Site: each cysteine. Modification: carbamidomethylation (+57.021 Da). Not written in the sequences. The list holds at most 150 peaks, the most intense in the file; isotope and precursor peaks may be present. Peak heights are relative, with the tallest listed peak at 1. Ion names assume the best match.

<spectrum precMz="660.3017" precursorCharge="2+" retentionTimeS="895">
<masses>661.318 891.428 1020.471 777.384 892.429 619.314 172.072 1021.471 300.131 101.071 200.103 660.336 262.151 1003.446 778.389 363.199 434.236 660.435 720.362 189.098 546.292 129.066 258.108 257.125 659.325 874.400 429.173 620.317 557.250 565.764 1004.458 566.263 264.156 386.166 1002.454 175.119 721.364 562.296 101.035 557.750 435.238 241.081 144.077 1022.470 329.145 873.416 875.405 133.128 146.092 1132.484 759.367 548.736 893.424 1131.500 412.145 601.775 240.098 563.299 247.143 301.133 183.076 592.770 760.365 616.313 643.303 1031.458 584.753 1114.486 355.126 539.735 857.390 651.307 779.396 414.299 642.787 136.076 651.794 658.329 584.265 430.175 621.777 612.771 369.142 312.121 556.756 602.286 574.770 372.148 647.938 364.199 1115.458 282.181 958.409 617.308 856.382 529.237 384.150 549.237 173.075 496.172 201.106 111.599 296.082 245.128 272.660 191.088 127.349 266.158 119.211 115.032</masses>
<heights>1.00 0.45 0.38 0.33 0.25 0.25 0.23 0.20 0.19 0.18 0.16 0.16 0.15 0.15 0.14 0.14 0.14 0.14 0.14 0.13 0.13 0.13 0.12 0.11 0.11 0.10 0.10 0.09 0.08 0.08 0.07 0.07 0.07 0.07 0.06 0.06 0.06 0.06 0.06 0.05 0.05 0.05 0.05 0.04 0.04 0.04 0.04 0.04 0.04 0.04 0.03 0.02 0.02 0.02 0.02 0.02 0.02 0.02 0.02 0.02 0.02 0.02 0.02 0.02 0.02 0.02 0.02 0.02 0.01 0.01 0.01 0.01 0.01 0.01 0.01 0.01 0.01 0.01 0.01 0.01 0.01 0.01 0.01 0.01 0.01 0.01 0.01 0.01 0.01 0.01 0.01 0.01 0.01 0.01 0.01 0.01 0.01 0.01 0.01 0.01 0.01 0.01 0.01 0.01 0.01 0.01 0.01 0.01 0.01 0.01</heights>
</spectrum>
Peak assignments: y1 = 175.119 | y2 = 262.151 | y3 = 363.199 | y4 = 434.236 | y5 = 562.296 | y6 = 619.314 | y7 = 720.362 | y8 = 777.384 | y9 = 891.428 | y10 = 1020.471 | y11(2+) = 574.770 | b1 = 101.035 | b2 = 172.072 | b3 = 300.131 | b4 = 429.173 | y6-NH3 = 602.286 | y9-H2O = 873.416 | y9-NH3 = 874.400 | y10-H2O = 1002.454 | y10-NH3 = 1003.446 | y11-NH3 = 1131.500 | y11-H2O(2+) = 565.764 | y12-NH3(2+) = 601.775 | b4-NH3 = 412.145 | a2 = 144.077 | int AQ = 200.103 | int QE-H2O = 240.098 | int GQA = 257.125 | int QE = 258.108 | int AQE = 329.145 | int QEN = 372.148 | imm. Q = 101.071 | b2 isotope = 173.075 | int AQ isotope = 201.106 | b3 isotope = 301.133 | y3 isotope = 364.199 | b4 isotope = 430.175 | y4 isotope = 435.238 | y5 isotope = 563.299 | y11-H2O(2+) isotope = 566.263 | y6 isotope = 620.317 | y7 isotope = 721.364 | y8 isotope = 778.389 | y8 2nd isotope = 779.396 | y9-NH3 isotope = 875.405 | y9 isotope = 892.429 | y10-NH3 isotope = 1004.458 | y10 isotope = 1021.471 | y10 2nd isotope = 1022.470
Best match: (+43.01)-GAQENGTGQATSR - 99%
PTMs: carbamylation on the N-terminus
Chemical formula: C49H82N20O23
Theoretical neutral mass: 1318.5862 Da
Mass error: +2.0 ppm
Matched intensity: 64%
From protein: Hematopoietic progenitor cell antigen CD34 (CD34, P28906)
Protein positions: 358-370
Observed mass: 1318.589 Da
Order not fixed by the main ion series: none

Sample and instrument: The sample is from Homo sapiens. Experimental condition: extract: whole proteome; method: triplex SILAC (light/medium/heavy), basic reversed-phase fractionation, Q Exactive; silac mix: light DMSO, medium lenalidomide 1 uM, heavy lenalidomide 10 uM; fraction: 03. Digestion enzyme: trypsin. The peptide ions were fragmented by HCD.